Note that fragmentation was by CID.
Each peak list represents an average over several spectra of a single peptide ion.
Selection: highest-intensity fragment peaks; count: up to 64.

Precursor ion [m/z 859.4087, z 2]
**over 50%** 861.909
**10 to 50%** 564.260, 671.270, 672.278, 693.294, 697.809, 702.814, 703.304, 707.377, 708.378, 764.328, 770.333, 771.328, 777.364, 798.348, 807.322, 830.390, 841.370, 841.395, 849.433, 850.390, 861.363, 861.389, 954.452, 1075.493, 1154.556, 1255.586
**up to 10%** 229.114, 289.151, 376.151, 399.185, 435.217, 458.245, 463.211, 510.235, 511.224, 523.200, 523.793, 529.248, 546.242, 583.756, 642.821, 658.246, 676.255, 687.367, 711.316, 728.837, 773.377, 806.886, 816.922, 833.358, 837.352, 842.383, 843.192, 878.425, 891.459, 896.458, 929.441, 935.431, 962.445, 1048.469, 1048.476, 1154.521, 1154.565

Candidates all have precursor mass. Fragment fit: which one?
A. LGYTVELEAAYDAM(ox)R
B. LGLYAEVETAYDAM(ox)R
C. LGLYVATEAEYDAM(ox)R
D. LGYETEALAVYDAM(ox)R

LGYETEALAVYDAM(ox)R, listed as D.

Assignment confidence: almost certain
Peak annotations: 671.270 [y5]; 770.333 [y6]; 841.395 [y7]; 954.452 [y8]; 1154.556 [y10]; 1255.586 [y11]; 463.211 [b4]; 564.260 [b5]; 693.294 [b6]; 764.328 [b7]; 376.151 [y3-NH3]; 546.242 [b5-H2O]; 435.217 [a4]; 850.390 [prec-H2O++]; 523.200 [int YETE]